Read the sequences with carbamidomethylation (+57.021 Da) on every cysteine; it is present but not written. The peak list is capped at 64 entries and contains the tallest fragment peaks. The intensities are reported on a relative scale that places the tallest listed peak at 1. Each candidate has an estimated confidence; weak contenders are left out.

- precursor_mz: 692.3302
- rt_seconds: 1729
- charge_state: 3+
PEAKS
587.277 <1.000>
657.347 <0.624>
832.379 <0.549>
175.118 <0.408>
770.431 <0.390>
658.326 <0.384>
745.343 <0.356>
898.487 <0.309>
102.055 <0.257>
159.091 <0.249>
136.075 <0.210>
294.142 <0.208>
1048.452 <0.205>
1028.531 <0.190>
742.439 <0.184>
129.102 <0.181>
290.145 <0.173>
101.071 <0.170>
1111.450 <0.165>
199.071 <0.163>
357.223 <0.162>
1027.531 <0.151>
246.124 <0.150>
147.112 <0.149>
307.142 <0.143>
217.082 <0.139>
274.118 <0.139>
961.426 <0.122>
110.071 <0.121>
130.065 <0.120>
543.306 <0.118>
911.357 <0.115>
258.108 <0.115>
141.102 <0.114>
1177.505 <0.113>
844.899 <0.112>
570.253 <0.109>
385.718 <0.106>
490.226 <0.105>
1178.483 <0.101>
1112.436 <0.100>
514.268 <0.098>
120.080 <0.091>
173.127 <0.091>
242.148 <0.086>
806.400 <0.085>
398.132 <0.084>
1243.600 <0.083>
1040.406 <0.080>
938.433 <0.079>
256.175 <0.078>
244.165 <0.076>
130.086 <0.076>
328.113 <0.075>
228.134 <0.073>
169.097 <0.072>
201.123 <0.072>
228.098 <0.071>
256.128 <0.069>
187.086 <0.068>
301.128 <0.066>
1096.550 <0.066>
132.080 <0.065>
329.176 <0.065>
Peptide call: RVTWNLQESESSAPAEDR (prob. 99%)
PTMs: none | Formula: C86H135N27O33 | Theoretical neutral mass: 2073.9716 Da | Share of listed intensity explained: 73% | Cleavages seen: 14 of 17 | From protein: PHD and RING finger domain-containing protein 1 (PHRF1, Q9P1Y6) | Residues: 1402-1419 | Protein's organism: Homo sapiens | Observed mass: 2073.969 Da | Stretches of unproven order: R1-V2, S12-A13, A15-E16
Peak annotations: 587.277 (y5+) | 657.347 (b5+) | 832.379 (y8+) | 175.118 (y1+) | 770.431 (b6+) | 745.343 (y7+) | 898.487 (b7+) | 102.055 (E immonium) | 159.091 (W immonium) | 294.142 (y5++) | 1048.452 (y10+) | 1028.531 (b8+ isotope) | 742.439 (a6+) | 290.145 (y2+) | 101.071 (Q immonium) | 199.071 (internal ES-H2O) | 357.223 (b3+) | 1027.531 (b8+) | 217.082 (internal ES) | 961.426 (y9+) | 543.306 (b4+) | 258.108 (internal QE) | 141.102 (internal AP-CO) | 1177.505 (y11+) | 570.253 (y5-NH3+) | 385.718 (b6++) | 490.226 (y4+) | 514.268 (b8++) | 120.080 (b2-NH3++) | 173.127 (internal VT-CO) | 242.148 (internal LQ) | 1243.600 (b10+) | 256.175 (b2+) | 228.134 (internal NL) | 169.097 (internal AP) | 201.123 (internal VT) | 256.128 (internal SAP) | 301.128 (internal WN) | 1096.550 (b9-H2O+) | 329.176 (b5++)

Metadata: Sample: Homo sapiens. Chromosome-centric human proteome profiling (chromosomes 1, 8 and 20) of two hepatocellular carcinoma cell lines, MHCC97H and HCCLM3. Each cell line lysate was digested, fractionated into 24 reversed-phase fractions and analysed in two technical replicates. Fragmentation was done with HCD.